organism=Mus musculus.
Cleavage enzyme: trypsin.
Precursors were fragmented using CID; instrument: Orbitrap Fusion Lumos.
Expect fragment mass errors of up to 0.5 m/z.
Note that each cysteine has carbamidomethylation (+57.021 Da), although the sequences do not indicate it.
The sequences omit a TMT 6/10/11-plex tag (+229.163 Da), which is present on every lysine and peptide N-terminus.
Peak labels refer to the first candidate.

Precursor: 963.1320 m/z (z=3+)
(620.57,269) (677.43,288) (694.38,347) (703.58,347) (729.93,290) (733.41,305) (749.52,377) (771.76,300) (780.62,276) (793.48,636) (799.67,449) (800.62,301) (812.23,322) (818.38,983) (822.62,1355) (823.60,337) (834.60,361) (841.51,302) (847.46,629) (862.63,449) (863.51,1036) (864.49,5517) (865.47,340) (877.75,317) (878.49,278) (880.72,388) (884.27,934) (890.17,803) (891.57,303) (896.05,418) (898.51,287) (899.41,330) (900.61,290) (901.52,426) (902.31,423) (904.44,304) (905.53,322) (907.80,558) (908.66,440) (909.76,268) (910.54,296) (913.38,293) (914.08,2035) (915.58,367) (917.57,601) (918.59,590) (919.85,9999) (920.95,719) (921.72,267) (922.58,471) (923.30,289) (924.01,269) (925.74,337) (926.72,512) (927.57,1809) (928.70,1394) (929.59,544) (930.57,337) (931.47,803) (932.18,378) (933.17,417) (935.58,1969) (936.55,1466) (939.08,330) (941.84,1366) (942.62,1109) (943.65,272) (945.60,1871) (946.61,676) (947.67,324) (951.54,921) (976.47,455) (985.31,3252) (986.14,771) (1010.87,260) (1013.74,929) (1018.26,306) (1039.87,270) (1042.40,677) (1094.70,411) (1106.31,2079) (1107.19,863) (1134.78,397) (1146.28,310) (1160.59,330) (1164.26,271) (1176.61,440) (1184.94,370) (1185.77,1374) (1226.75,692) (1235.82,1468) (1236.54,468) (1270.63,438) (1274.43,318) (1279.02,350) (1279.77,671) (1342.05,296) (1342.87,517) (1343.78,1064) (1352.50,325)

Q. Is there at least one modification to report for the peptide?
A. None.

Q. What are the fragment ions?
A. 677.43 [y7+], 864.49 [y17++], 917.57 [b7+], 1160.59 [b9+], 822.62 [b13++], 985.31 [b16++], 1013.74 [b17++], 1106.31 [b19++], 1235.82 [b22++ or y24-H2O++]

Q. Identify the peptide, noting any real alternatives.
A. AVLASMDNENMHTPDIGGQGTTSQAI (prob. 99%)